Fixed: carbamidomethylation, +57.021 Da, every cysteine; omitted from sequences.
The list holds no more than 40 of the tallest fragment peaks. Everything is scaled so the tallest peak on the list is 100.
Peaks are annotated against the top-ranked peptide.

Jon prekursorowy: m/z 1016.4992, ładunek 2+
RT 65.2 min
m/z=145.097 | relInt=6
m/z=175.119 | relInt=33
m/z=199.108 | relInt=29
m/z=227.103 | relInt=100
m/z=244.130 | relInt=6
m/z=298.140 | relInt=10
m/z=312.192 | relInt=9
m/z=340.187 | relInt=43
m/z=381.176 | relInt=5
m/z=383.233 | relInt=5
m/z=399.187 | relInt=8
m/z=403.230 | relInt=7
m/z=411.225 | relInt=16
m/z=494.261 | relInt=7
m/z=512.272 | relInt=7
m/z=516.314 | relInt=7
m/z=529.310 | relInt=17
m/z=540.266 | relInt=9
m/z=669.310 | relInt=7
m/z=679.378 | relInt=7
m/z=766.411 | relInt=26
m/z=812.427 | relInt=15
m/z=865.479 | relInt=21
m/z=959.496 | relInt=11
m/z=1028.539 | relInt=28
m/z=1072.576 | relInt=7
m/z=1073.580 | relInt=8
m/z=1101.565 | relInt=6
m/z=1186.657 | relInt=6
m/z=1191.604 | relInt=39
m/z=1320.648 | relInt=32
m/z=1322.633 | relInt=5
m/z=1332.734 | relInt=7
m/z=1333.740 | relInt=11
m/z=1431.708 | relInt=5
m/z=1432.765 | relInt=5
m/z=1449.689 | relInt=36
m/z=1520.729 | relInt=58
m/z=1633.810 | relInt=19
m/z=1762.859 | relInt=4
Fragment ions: y1 +R at 175.119; y3 +LD at 403.230; y4 +L at 516.314; y5 +Y at 679.378; y6 +S at 766.411; y7 +V at 865.479; y8 +Y at 1028.539; y9 +Y at 1191.604; y10 +E at 1320.648; y11 +E at 1449.689; y12 +A at 1520.729; y13 +I at 1633.810; y14 +E at 1762.859; b4 at 399.187; b5 +I at 512.272; b4-H2O at 381.176; b5-H2O at 494.261; a2 at 145.097; internal PE-CO at 199.108; internal PE at 227.103; internal APE at 298.140; internal PEI at 340.187; internal APEI at 411.225; internal PEIAE at 540.266; internal PEIAEE at 669.310
Best candidate: TAPEIAEEYYVSYLLDR, probability 99%
Mods: none; Theoretical neutral mass: 2030.9837 Da; Bond coverage: 13 of 16; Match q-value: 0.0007

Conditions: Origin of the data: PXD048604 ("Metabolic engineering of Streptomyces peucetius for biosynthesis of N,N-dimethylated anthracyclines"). The sample under study is from Streptomyces peucetius subsp. caesius. Proteolysis was carried out with trypsin. Instrument used: Q Exactive HF. Fragmentation used: HCD.